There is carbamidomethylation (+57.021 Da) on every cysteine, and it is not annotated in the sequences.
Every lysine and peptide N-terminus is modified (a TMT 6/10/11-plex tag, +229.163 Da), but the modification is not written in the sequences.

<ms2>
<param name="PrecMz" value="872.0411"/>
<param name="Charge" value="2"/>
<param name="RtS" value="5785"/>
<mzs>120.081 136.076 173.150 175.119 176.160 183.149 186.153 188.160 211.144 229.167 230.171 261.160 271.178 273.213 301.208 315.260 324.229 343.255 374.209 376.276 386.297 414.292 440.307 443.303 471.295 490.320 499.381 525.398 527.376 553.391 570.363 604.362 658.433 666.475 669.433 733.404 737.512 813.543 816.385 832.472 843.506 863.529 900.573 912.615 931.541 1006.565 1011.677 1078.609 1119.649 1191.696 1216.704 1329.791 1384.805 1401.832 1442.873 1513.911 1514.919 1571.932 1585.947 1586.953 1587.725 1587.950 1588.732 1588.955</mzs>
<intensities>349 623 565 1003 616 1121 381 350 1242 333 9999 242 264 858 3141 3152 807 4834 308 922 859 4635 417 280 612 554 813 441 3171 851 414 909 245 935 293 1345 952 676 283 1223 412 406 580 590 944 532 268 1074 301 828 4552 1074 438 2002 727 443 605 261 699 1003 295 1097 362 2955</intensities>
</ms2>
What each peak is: 136.076 (imm. Y), 175.119 (y1), 230.171 (cleaved tag), 271.178 (y2-NH3), 273.213 (a1), 301.208 (b1), 324.229 (int(LLP)), 374.209 (int(PLY)), 386.297 (a2), 414.292 (b2), 499.381 (a3), 527.376 (b3), 737.512 (b5), 843.506 (y7), 863.529 (precursor-NH3(2+)), 900.573 (b6), 1006.565 (y8), 1119.649 (y9), 1216.704 (y10), 1329.791 (y11), 1442.873 (y12)
Match: ALLPLYLSNQLLR
Posterior probability: 0.99
Modified residues: only the fixed ones
Theoretical neutral mass: 1742.0657 Da
Error: +1.1 ppm
Backbone bonds with an ion: 7 of 12
Measured neutral mass: 1742.068 Da
Peptide ends: one end was not made by the enzyme

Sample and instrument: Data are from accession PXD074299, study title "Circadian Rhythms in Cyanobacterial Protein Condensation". The sample comes from Synechococcus elongatus PCC 7942 = FACHB-805. Conditions of this sample: strain: PCC 7942; time: dusk; extract: insoluble pellet fraction. The digest was prepared with trypsin. Tandem mass spectra were obtained on Orbitrap Fusion Lumos by means of HCD fragmentation.